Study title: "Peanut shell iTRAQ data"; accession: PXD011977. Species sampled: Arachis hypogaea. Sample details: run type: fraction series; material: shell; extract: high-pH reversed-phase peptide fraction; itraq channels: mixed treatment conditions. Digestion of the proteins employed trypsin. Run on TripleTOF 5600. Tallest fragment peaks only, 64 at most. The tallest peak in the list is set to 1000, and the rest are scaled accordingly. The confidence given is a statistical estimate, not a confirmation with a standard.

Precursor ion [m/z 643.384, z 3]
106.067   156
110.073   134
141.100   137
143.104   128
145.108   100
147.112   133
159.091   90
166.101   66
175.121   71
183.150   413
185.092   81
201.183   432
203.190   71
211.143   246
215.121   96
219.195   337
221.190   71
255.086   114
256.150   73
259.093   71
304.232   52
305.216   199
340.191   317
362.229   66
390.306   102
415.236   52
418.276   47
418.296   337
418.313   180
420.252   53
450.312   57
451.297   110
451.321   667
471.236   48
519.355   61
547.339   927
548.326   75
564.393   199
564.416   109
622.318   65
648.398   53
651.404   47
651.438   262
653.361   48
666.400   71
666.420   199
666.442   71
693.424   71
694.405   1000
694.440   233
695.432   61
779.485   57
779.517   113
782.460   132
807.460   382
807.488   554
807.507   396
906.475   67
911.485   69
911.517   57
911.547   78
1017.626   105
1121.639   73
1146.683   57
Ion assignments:
451.32 y1 +K(+304.21)
564.39 y2 +L
651.44 y3 +S
782.46 y4 +M
911.52 y5 +E
1121.64 y7 +PL
418.30 b1 +(+304.21)-L
547.34 b2 +E
694.41 b3 +F
807.49 b4 +I
1017.63 b6 +PL
1146.68 b7 +E
390.31 a1
666.42 a3
183.15 internal IP-CO
211.14 internal IP
Assignment: (+304.21)-LEFIPLEMSLK(+304.21)
Certainty: 0.99
Next best: none close
Modifications: an iTRAQ 8-plex tag on the N-terminus and an iTRAQ 8-plex tag on K11
Calculated monoisotopic mass: 1927.1314 Da
Intensity explained: 48%
Backbone bonds with an ion: 9 of 10
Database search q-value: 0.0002
From protein: NAD-dependent epimerase/dehydratase domain-containing protein (Ahy_A03g013818, A0A445DW92)
Residues: 301-311
Organism: Arachis hypogaea
Observed mass: 1927.130 Da